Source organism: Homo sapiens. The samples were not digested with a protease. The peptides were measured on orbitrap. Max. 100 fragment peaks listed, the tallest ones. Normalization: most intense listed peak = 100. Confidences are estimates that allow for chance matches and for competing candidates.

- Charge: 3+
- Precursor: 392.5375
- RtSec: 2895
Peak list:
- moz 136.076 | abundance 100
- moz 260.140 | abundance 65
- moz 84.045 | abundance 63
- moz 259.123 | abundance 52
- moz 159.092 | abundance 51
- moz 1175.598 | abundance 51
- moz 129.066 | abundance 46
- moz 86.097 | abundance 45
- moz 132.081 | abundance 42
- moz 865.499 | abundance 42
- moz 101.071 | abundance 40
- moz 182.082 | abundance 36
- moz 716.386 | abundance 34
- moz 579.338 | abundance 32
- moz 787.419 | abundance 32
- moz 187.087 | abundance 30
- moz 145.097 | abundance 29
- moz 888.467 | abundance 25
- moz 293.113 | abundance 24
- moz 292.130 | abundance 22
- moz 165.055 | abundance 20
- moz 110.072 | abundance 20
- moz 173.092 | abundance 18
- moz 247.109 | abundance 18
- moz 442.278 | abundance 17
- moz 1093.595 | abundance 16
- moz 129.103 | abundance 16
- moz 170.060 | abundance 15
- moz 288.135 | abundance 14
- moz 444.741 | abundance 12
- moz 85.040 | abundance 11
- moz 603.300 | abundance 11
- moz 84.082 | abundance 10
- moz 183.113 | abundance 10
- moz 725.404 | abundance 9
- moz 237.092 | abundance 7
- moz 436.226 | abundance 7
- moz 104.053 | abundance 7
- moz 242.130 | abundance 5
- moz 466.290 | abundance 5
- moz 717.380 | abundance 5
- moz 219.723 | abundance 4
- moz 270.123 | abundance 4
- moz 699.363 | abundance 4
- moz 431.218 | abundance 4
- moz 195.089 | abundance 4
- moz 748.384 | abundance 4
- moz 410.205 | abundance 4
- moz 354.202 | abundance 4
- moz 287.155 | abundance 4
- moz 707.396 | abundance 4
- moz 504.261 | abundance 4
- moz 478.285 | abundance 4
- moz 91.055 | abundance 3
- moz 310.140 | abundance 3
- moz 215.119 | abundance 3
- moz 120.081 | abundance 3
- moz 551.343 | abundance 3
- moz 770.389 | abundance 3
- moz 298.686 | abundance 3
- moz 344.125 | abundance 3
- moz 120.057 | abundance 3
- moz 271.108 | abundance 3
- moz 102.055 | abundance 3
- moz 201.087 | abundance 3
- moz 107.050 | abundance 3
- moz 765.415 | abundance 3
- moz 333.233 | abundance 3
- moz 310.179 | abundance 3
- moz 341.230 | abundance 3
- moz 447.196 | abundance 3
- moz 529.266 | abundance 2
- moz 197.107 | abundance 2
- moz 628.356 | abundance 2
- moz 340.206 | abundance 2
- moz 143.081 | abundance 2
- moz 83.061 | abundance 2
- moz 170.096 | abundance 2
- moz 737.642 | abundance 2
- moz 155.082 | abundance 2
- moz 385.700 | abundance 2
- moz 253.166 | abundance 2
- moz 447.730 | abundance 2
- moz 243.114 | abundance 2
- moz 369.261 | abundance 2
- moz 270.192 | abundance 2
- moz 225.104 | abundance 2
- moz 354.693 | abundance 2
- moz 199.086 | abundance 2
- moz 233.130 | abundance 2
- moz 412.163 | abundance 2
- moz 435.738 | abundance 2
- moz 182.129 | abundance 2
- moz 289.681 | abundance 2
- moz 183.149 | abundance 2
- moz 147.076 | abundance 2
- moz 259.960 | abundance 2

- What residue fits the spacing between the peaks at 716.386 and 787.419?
  The separation is 71.033, consistent with alanine (A) at residue mass 71.037.

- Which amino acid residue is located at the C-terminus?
  Y, tyrosine.

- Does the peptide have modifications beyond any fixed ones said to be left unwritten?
  Nope.

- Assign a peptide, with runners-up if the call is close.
  TWTALRHQY 98%

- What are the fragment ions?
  [(84.05, "Q-NH3 immonium"), (86.10, "L/I immonium"), (101.07, "Q immonium"), (110.07, "H immonium"), (136.08, "Y immonium"), (159.09, "W immonium"), (182.08, "y1"), (260.14, "a2"), (270.12, "b2-H2O"), (288.14, "b2"), (292.13, "y2-H2O"), (293.11, "y2-NH3"), (310.14, "y2"), (341.23, "internal-ALR"), (385.70, "y6-NH3(2+)"), (435.74, "y7-H2O(2+)"), (436.23, "y7-NH3(2+)"), (442.28, "internal-TALR"), (444.74, "y7(2+)"), (447.20, "y3"), (478.29, "internal-ALRH"), (529.27, "y8-NH3(2+)"), (603.30, "y4"), (699.36, "y5-NH3"), (716.39, "y5"), (770.39, "y6-NH3"), (787.42, "y6"), (888.47, "y7"), (1175.60, "prec")]

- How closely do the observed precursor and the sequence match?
  +2.0 ppm, based on a calculated m/z of 392.5367.

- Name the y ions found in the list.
  y1, y2, y3, y4, y5, y6 and y7.